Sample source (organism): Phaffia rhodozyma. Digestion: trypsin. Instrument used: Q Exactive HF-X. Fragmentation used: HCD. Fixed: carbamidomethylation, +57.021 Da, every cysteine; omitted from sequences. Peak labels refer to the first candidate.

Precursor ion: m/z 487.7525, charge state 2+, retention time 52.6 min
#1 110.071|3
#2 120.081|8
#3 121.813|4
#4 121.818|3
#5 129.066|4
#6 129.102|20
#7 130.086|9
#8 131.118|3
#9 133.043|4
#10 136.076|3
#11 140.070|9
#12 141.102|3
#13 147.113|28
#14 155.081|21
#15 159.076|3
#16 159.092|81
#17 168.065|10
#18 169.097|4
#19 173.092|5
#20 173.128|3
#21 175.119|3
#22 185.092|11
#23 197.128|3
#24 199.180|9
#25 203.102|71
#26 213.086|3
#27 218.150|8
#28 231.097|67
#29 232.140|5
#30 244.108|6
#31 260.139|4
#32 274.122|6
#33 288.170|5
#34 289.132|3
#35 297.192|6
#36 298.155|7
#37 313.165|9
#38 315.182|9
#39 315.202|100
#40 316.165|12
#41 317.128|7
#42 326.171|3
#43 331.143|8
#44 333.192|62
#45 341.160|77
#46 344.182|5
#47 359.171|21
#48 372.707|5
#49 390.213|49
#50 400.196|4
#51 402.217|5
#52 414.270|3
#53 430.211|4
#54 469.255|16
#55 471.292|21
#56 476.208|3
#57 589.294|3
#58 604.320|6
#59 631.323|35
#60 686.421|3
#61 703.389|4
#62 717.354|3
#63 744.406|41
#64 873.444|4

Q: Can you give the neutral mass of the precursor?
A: 973.490 Da, calculated as (m/z − 1.00728) × 2.

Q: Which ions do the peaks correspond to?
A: y1 +K (147.11), y2 +A (218.15), y3 +P (315.20), y4 +V (414.27), y5 +G (471.29), y6 +C (631.32), y6^2 (316.17), y7 +L (744.41), y7^2 (372.71), y8 +E (873.44), b2 +TE (231.10), b3 +L (344.18), y1-H2O (129.10), y1-NH3 (130.09), y3-H2O (297.19), b2-H2O (213.09), b3-H2O (326.17), a2 (203.10), PA-CO internal (141.10), PA internal (169.10), VP internal (197.13), LC internal (274.12), CGV internal (317.13), LCG internal (331.14), LCGV internal (430.21), immonium C(cam) (133.04)

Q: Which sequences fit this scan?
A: TELCGVPAK
Confidence: 0.99

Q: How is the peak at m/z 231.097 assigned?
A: Identity of m/z 231.097: b2 - the first 2 residues (TE), charge 1+.

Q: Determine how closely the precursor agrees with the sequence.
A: With a calculated m/z of 487.7524, the error comes to +0.2 ppm.

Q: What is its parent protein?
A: serine C-palmitoyltransferase (A0A0F7SQL4), residues 332 to 340.